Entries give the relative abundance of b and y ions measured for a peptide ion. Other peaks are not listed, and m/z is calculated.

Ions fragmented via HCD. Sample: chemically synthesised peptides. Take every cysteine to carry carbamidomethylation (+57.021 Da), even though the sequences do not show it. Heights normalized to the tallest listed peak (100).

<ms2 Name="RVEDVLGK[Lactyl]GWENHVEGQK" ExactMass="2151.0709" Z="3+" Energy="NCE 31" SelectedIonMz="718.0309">
<peaks>
<pt mz="147.1128" intensity="100" ann="y1"/>
<pt mz="231.1214" intensity="4" ann="y4(2+)"/>
<pt mz="256.1768" intensity="6" ann="b2"/>
<pt mz="275.1714" intensity="4" ann="y2"/>
<pt mz="300.1610" intensity="2" ann="b5(2+)"/>
<pt mz="332.1928" intensity="36" ann="y3"/>
<pt mz="349.1850" intensity="23" ann="y6(2+)"/>
<pt mz="385.2138" intensity="8" ann="b7(2+)"/>
<pt mz="385.2194" intensity="8" ann="b3"/>
<pt mz="406.2065" intensity="21" ann="y7(2+)"/>
<pt mz="461.2354" intensity="36" ann="y4"/>
<pt mz="470.7278" intensity="13" ann="y8(2+)"/>
<pt mz="485.2718" intensity="1" ann="b8(2+)"/>
<pt mz="500.2463" intensity="72" ann="b4"/>
<pt mz="513.7825" intensity="15" ann="b9(2+)"/>
<pt mz="560.3038" intensity="23" ann="y5"/>
<pt mz="563.7675" intensity="4" ann="y9(2+)"/>
<pt mz="592.2782" intensity="22" ann="y10(2+)"/>
<pt mz="599.3148" intensity="39" ann="b5"/>
<pt mz="606.8222" intensity="1" ann="b10(2+)"/>
<pt mz="671.3435" intensity="10" ann="b11(2+)"/>
<pt mz="697.3628" intensity="4" ann="y6"/>
<pt mz="712.3988" intensity="48" ann="b6"/>
<pt mz="720.8469" intensity="17" ann="y12(2+)"/>
<pt mz="769.4203" intensity="55" ann="b7"/>
<pt mz="777.3890" intensity="18" ann="y13(2+)"/>
<pt mz="796.8944" intensity="28" ann="b13(2+)"/>
<pt mz="811.4057" intensity="32" ann="y7"/>
<pt mz="846.4286" intensity="7" ann="b14(2+)"/>
<pt mz="939.4607" intensity="12" ann="b16(2+)"/>
<pt mz="940.4483" intensity="53" ann="y8"/>
<pt mz="948.9579" intensity="5" ann="y16(2+)"/>
<pt mz="969.5364" intensity="27" ann="b8"/>
<pt mz="1003.4899" intensity="22" ann="b17(2+)"/>
<pt mz="1026.5579" intensity="20" ann="b9"/>
<pt mz="1126.5276" intensity="16" ann="y9"/>
<pt mz="1183.5491" intensity="34" ann="y10"/>
<pt mz="1212.6372" intensity="4" ann="b10"/>
<pt mz="1341.6797" intensity="13" ann="b11"/>
<pt mz="1383.6652" intensity="5" ann="y11"/>
<pt mz="1440.6866" intensity="4" ann="y12"/>
<pt mz="1455.7227" intensity="21" ann="b12"/>
<pt mz="1553.7706" intensity="1" ann="y13"/>
<pt mz="1592.7816" intensity="3" ann="b13"/>
</peaks>
</ms2>

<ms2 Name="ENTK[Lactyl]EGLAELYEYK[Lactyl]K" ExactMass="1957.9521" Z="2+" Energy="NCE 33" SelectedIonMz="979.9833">
<peaks>
<pt mz="147.1128" intensity="20" ann="y1"/>
<pt mz="244.0928" intensity="34" ann="b2"/>
<pt mz="345.1405" intensity="12" ann="b3"/>
<pt mz="347.2289" intensity="80" ann="y2"/>
<pt mz="510.2922" intensity="70" ann="y3"/>
<pt mz="545.2566" intensity="6" ann="b4"/>
<pt mz="639.3348" intensity="48" ann="y4"/>
<pt mz="802.3981" intensity="63" ann="y5"/>
<pt mz="915.4822" intensity="51" ann="y6"/>
<pt mz="1044.5248" intensity="48" ann="y7"/>
<pt mz="1115.5619" intensity="84" ann="y8"/>
<pt mz="1228.6460" intensity="17" ann="y9"/>
<pt mz="1285.6675" intensity="100" ann="y10"/>
<pt mz="1414.7101" intensity="72" ann="y11"/>
<pt mz="1614.8262" intensity="9" ann="y12"/>
</peaks>
</ms2>

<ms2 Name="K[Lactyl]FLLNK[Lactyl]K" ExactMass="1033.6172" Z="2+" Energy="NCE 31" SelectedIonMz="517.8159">
<peaks>
<pt mz="147.1128" intensity="100" ann="y1"/>
<pt mz="347.2289" intensity="45" ann="y2"/>
<pt mz="348.1918" intensity="40" ann="b2"/>
<pt mz="417.7578" intensity="2" ann="y6(2+)"/>
<pt mz="461.2718" intensity="53" ann="y3"/>
<pt mz="461.2758" intensity="53" ann="b3"/>
<pt mz="574.3559" intensity="33" ann="y4"/>
<pt mz="574.3599" intensity="33" ann="b4"/>
<pt mz="687.4399" intensity="78" ann="y5"/>
<pt mz="834.5084" intensity="35" ann="y6"/>
<pt mz="888.5189" intensity="1" ann="b6"/>
</peaks>
</ms2>

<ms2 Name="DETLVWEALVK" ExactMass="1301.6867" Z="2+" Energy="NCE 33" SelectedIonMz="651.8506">
<peaks>
<pt mz="147.1128" intensity="35" ann="y1"/>
<pt mz="245.0768" intensity="84" ann="b2"/>
<pt mz="246.1812" intensity="15" ann="y2"/>
<pt mz="346.1245" intensity="57" ann="b3"/>
<pt mz="359.2653" intensity="19" ann="y3"/>
<pt mz="430.3024" intensity="34" ann="y4"/>
<pt mz="559.3450" intensity="31" ann="y5"/>
<pt mz="745.4243" intensity="100" ann="y6"/>
<pt mz="844.4927" intensity="77" ann="y7"/>
<pt mz="957.5768" intensity="29" ann="y8"/>
<pt mz="1058.6245" intensity="23" ann="y9"/>
</peaks>
</ms2>

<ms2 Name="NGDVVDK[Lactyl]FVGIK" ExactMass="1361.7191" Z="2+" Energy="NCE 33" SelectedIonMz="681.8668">
<peaks>
<pt mz="147.1128" intensity="27" ann="y1"/>
<pt mz="172.0717" intensity="80" ann="b2"/>
<pt mz="260.1969" intensity="7" ann="y2"/>
<pt mz="287.0986" intensity="100" ann="b3"/>
<pt mz="317.2183" intensity="39" ann="y3"/>
<pt mz="386.1670" intensity="27" ann="b4"/>
<pt mz="416.2867" intensity="30" ann="y4"/>
<pt mz="485.2354" intensity="3" ann="b5"/>
<pt mz="563.3552" intensity="21" ann="y5"/>
<pt mz="763.4713" intensity="33" ann="y6"/>
<pt mz="878.4982" intensity="86" ann="y7"/>
<pt mz="977.5666" intensity="91" ann="y8"/>
<pt mz="1076.6350" intensity="29" ann="y9"/>
<pt mz="1191.6620" intensity="11" ann="y10"/>
<pt mz="1248.6835" intensity="4" ann="y11"/>
</peaks>
</ms2>

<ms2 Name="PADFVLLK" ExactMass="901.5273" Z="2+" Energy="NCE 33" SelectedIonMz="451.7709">
<peaks>
<pt mz="147.1128" intensity="89" ann="y1"/>
<pt mz="169.0972" intensity="87" ann="b2"/>
<pt mz="260.1969" intensity="58" ann="y2"/>
<pt mz="284.1241" intensity="100" ann="b3"/>
<pt mz="373.2809" intensity="46" ann="y3"/>
<pt mz="431.1925" intensity="73" ann="b4"/>
<pt mz="472.3493" intensity="10" ann="y4"/>
<pt mz="530.2609" intensity="57" ann="b5"/>
<pt mz="619.4178" intensity="19" ann="y5"/>
<pt mz="643.3450" intensity="14" ann="b6"/>
<pt mz="734.4447" intensity="44" ann="y6"/>
<pt mz="805.4818" intensity="62" ann="y7"/>
</peaks>
</ms2>

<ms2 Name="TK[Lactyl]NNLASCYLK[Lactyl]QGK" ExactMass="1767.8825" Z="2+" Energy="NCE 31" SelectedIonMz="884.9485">
<peaks>
<pt mz="147.1128" intensity="15" ann="y1"/>
<pt mz="204.1343" intensity="43" ann="y2"/>
<pt mz="302.1711" intensity="100" ann="b2"/>
<pt mz="332.1928" intensity="39" ann="y3"/>
<pt mz="401.2087" intensity="1" ann="b7(2+)"/>
<pt mz="416.2140" intensity="24" ann="b3"/>
<pt mz="530.2569" intensity="21" ann="b4"/>
<pt mz="532.3090" intensity="50" ann="y4"/>
<pt mz="563.7817" intensity="1" ann="y9(2+)"/>
<pt mz="643.3409" intensity="26" ann="b5"/>
<pt mz="645.3930" intensity="17" ann="y5"/>
<pt mz="677.3452" intensity="1" ann="y11(2+)"/>
<pt mz="714.3781" intensity="5" ann="b6"/>
<pt mz="801.4101" intensity="2" ann="b7"/>
<pt mz="808.4564" intensity="18" ann="y6"/>
<pt mz="834.4247" intensity="1" ann="y13(2+)"/>
<pt mz="1237.5881" intensity="1" ann="b10"/>
<pt mz="1622.7843" intensity="1" ann="b13"/>
</peaks>
</ms2>

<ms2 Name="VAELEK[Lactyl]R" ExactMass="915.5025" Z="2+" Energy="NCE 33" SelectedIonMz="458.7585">
<peaks>
<pt mz="171.1128" intensity="44" ann="b2"/>
<pt mz="175.1190" intensity="25" ann="y1"/>
<pt mz="300.1554" intensity="10" ann="b3"/>
<pt mz="309.1845" intensity="3" ann="y4(2+)"/>
<pt mz="373.7058" intensity="1" ann="y5(2+)"/>
<pt mz="375.2350" intensity="42" ann="y2"/>
<pt mz="409.2243" intensity="1" ann="y6(2+)"/>
<pt mz="413.2395" intensity="1" ann="b4"/>
<pt mz="504.2776" intensity="35" ann="y3"/>
<pt mz="617.3617" intensity="58" ann="y4"/>
<pt mz="746.4043" intensity="100" ann="y5"/>
<pt mz="817.4414" intensity="88" ann="y6"/>
</peaks>
</ms2>

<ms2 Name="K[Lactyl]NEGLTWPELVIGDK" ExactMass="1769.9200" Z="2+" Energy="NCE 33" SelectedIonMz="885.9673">
<peaks>
<pt mz="147.1128" intensity="43" ann="y1"/>
<pt mz="262.1397" intensity="10" ann="y2"/>
<pt mz="315.1663" intensity="83" ann="b2"/>
<pt mz="319.1612" intensity="43" ann="y3"/>
<pt mz="432.2453" intensity="77" ann="y4"/>
<pt mz="444.2089" intensity="40" ann="b3"/>
<pt mz="501.2303" intensity="17" ann="b4"/>
<pt mz="531.3137" intensity="32" ann="y5"/>
<pt mz="644.3978" intensity="23" ann="y6"/>
<pt mz="870.4931" intensity="100" ann="y8"/>
<pt mz="1056.5724" intensity="28" ann="y9"/>
<pt mz="1157.6201" intensity="33" ann="y10"/>
<pt mz="1327.7256" intensity="12" ann="y12"/>
</peaks>
</ms2>

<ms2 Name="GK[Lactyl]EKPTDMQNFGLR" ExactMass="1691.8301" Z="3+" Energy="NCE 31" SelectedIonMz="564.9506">
<peaks>
<pt mz="175.1190" intensity="45" ann="y1"/>
<pt mz="246.6501" intensity="3" ann="y4(2+)"/>
<pt mz="258.1448" intensity="52" ann="b2"/>
<pt mz="288.2030" intensity="13" ann="y2"/>
<pt mz="303.6715" intensity="1" ann="y5(2+)"/>
<pt mz="306.6712" intensity="1" ann="b5(2+)"/>
<pt mz="345.2245" intensity="57" ann="y3"/>
<pt mz="367.7008" intensity="2" ann="y6(2+)"/>
<pt mz="387.1874" intensity="24" ann="b3"/>
<pt mz="414.7085" intensity="17" ann="b7(2+)"/>
<pt mz="433.2211" intensity="3" ann="y7(2+)"/>
<pt mz="480.2288" intensity="9" ann="b8(2+)"/>
<pt mz="492.2929" intensity="56" ann="y4"/>
<pt mz="515.2824" intensity="12" ann="b4"/>
<pt mz="544.2581" intensity="5" ann="b9(2+)"/>
<pt mz="589.7848" intensity="6" ann="y10(2+)"/>
<pt mz="606.3358" intensity="100" ann="y5"/>
<pt mz="612.3351" intensity="1" ann="b5"/>
<pt mz="653.8323" intensity="5" ann="y11(2+)"/>
<pt mz="674.8137" intensity="1" ann="b11(2+)"/>
<pt mz="703.3245" intensity="1" ann="b12(2+)"/>
<pt mz="713.3828" intensity="8" ann="b6"/>
<pt mz="734.3944" intensity="55" ann="y6"/>
<pt mz="828.4098" intensity="58" ann="b7"/>
<pt mz="865.4349" intensity="9" ann="y7"/>
<pt mz="959.4503" intensity="24" ann="b8"/>
<pt mz="980.4619" intensity="10" ann="y8"/>
<pt mz="1081.5095" intensity="5" ann="y9"/>
<pt mz="1087.5088" intensity="4" ann="b9"/>
<pt mz="1178.5623" intensity="9" ann="y10"/>
<pt mz="1201.5518" intensity="3" ann="b10"/>
</peaks>
</ms2>

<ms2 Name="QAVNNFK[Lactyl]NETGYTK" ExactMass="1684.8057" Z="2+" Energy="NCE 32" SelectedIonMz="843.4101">
<peaks>
<pt mz="147.1128" intensity="61" ann="y1"/>
<pt mz="200.1030" intensity="100" ann="b2"/>
<pt mz="248.1605" intensity="66" ann="y2"/>
<pt mz="299.1714" intensity="79" ann="b3"/>
<pt mz="468.2453" intensity="47" ann="y4"/>
<pt mz="569.2930" intensity="32" ann="y5"/>
<pt mz="637.3066" intensity="3" ann="y10(2+)"/>
<pt mz="779.3808" intensity="16" ann="y13(2+)"/>
<pt mz="812.3785" intensity="91" ann="y7"/>
<pt mz="874.4418" intensity="5" ann="b7"/>
<pt mz="1012.4946" intensity="8" ann="y8"/>
<pt mz="1159.5630" intensity="16" ann="y9"/>
<pt mz="1273.6060" intensity="27" ann="y10"/>
<pt mz="1387.6488" intensity="42" ann="y11"/>
<pt mz="1486.7173" intensity="9" ann="y12"/>
</peaks>
</ms2>